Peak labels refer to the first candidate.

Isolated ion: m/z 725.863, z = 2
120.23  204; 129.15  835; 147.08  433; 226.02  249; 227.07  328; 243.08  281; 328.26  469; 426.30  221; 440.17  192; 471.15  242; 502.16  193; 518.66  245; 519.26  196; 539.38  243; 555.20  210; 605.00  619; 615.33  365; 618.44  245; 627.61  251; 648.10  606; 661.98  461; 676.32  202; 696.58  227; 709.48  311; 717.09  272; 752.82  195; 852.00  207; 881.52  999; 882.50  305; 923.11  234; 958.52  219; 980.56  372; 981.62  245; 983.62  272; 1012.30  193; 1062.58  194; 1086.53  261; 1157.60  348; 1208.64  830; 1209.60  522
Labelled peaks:
  129.15 y1-H2O
  147.08 y1
  226.02 b2-NH3
  243.08 b2
  471.15 b4
  605.00 y12(2+)
  627.61 b6
  661.98 y13(2+)
  696.58 y6
  717.09 prec-H2O(2+)
  881.52 y9
  882.50 y9 13C
  980.56 y10
  981.62 y10 13C
  983.62 b10
  1208.64 y12
  1209.60 y12 13C
Suggested sequence: KNPMVGGAPMYASK
How sure: 99%
Could also be: none found
Chemical formula: C63H103N17O18S2
Theoretical neutral mass: 1449.7108 Da
Bond coverage: 8 of 13
Order not shown by the fragments: P3-M4, G7-A8, P9-M10, Y11-S13

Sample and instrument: The sample was sourced from Methylorubrum extorquens PA1. Experimental condition: strain: PA1; material: bacterial cells. Proteolytic enzyme: trypsin. MS/MS on Orbitrap Fusion, fragmentation by HCD. Low-resolution MS/MS; allow 0.5 m/z on fragment masses.